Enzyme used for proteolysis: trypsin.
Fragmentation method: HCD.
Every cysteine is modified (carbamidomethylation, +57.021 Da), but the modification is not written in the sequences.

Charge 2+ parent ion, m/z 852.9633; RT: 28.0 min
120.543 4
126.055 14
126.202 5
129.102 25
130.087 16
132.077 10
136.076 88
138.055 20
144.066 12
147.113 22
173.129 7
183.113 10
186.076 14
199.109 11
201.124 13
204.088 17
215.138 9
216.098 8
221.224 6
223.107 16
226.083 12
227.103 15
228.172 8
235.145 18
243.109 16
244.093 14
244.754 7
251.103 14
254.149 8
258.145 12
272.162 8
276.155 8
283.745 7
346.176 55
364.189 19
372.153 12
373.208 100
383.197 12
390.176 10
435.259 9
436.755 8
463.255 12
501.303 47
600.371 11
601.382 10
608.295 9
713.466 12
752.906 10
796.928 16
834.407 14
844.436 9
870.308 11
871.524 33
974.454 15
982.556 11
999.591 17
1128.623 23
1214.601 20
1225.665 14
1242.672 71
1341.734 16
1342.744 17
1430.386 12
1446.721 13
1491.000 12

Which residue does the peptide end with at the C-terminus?
Lysine, K.

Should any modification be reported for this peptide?
No modifications to list.

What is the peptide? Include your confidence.
ISYVNEQGTIVKPEK
Reliability: 0.99
Close rivals: none

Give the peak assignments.
| m/z | ion |
|---|---|
| 129.102 | y1-H2O |
| 130.087 | y1-NH3 |
| 136.076 | imm Y |
| 147.113 | y1 |
| 173.129 | a2 |
| 183.113 | b2-H2O |
| 199.109 | PE-CO internal |
| 201.124 | b2 |
| 215.138 | TI internal |
| 216.098 | NE-CO internal |
| 223.107 | SY-CO internal |
| 226.083 | NE-H2O internal |
| 227.103 | PE internal |
| 228.172 | VK internal |
| 244.093 | NE internal |
| 251.103 | SY internal |
| 254.149 | GTI-H2O internal |
| 258.145 | y2-H2O |
| 272.162 | GTI internal |
| 276.155 | y2 |
| 346.176 | b3-H2O |
| 364.189 | b3 |
| 372.153 | NEQ internal |
| 373.208 | y3 |
| 435.259 | a4 |
| 463.255 | b4 |
| 501.303 | y4 |
| 600.371 | y5 |
| 752.906 | y13²⁺ |
| 834.407 | b7 |
| 871.524 | y8 |
| 974.454 | b9-H2O |
| 982.556 | y9-NH3 |
| 999.591 | y9 |
| 1128.623 | y10 |
| 1242.672 | y11 |
| 1341.734 | y12 |
| 1342.744 | y12 13C |

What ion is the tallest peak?
m/z 373.208 corresponds to y3, i.e. the last 3 residues (PEK), charge 1+.

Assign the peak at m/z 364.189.
m/z 364.189 = b3; the first 3 residues (ISY), charge 1+.